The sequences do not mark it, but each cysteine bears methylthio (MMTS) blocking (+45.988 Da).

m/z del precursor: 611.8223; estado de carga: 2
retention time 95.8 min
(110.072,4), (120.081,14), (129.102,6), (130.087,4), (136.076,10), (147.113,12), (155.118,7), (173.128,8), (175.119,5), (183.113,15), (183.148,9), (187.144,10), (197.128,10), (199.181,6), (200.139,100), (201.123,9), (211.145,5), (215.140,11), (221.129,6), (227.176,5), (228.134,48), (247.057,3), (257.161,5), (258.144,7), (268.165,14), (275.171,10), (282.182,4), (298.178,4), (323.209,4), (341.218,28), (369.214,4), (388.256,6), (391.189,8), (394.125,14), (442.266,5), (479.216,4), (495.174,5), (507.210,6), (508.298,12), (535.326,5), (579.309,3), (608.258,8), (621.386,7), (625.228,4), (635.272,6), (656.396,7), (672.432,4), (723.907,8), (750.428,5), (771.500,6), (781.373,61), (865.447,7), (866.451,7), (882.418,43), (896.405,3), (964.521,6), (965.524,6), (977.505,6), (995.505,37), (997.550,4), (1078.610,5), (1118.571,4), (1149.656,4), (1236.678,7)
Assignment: NLLTPCFIQK
Certainty: very strong
Alternative assignments: none close
Mods: only the fixed ones; Elemental formula: C55H91N13O14S2; Theoretical neutral mass: 1221.6250 Da; Precursor error: +4.1 ppm; Backbone bonds with an ion: 7 of 9; Precursor neutral mass: 1221.630 Da; Residues the ladder does not order: N1-L2, P5-C6
Explained peaks: 120.081 = immonium F | 129.102 = y1-H2O | 130.087 = y1-NH3 | 147.113 = y1 | 187.144 = int LT-CO | 197.128 = int LT-H2O | 199.181 = int LL-CO | 200.139 = a2 | 215.140 = int LT | 227.176 = int LL | 228.134 = b2 | 247.057 = int PC | 257.161 = y2-H2O | 258.144 = y2-NH3 | 275.171 = y2 | 323.209 = b3-H2O | 341.218 = b3 | 388.256 = y3 | 391.189 = y6^2 | 394.125 = int PCF | 442.266 = b4 | 495.174 = int TPCF | 507.210 = int PCFI | 535.326 = y4 | 635.272 = int PCFIQ | 781.373 = y6 | 882.418 = y7 | 995.505 = y8

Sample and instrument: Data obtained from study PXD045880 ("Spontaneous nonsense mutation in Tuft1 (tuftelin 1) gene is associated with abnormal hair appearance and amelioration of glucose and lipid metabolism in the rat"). Organism of origin: Rattus norvegicus. Recorded for this sample: strain: BXH6 recombinant inbred; material: liver; genotype: wild type. Protein cleavage by trypsin. The spectra come from Orbitrap Exploris 480, and fragmentation was by HCD.